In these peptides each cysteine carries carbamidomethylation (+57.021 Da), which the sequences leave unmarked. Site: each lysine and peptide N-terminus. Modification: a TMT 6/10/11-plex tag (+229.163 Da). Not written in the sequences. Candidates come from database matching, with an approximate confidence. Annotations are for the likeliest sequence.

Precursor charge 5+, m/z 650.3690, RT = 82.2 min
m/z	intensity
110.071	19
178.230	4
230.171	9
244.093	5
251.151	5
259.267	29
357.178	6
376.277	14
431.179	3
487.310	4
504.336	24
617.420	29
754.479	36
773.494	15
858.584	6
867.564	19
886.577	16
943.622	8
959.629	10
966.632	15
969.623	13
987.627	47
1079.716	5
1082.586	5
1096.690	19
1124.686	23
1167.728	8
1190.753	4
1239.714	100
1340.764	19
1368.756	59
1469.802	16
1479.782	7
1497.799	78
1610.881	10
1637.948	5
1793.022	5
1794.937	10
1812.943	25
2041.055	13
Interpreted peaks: 376.277 y1 | 504.336 y2 | 617.420 y3 | 754.479 y4 | 867.564 y5 | 966.632 y6 | 1079.716 y7 | 1637.948 y12 | 773.494 b3 | 886.577 b4 | 987.627 b5 | 1124.686 b6 | 1239.714 b7 | 1368.756 b8 | 1497.799 b9 | 1610.881 b10 | 1812.943 b12 | 2041.055 b14 | 487.310 y2-NH3 | 1190.753 y8-NH3 | 969.623 b5-H2O | 1479.782 b9-H2O | 1794.937 b12-H2O | 858.584 a4 | 959.629 a5 | 1096.690 a6 | 1340.764 a8 | 1469.802 a9 | 244.093 internal DQ | 251.151 internal LH | 357.178 internal LDQ | 431.179 internal SDLD | 110.071 immonium H | 230.171 tag ion
Peptide: KGELTHDEEISDLDQIVLHLQK
P(correct): 99%
Modifications: only the fixed ones | Calculated monoisotopic mass: 3246.8068 Da | Backbone bonds with an ion: 17 of 21 | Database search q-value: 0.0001 | From protein: Uncharacterized protein YmzB (ymzB, O31786)

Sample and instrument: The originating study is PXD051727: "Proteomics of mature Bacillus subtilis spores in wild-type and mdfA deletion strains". The sample originates from Bacillus subtilis PY79. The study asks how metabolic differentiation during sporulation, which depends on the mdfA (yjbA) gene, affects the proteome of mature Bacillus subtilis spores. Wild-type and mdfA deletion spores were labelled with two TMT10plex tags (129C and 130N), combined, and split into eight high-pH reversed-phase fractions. Experimental condition: strain: PY79; material: mature spores; extract: high pH reversed-phase peptide fraction; fraction: 4. Protein cleavage by trypsin. Instrument of acquisition: Orbitrap Fusion.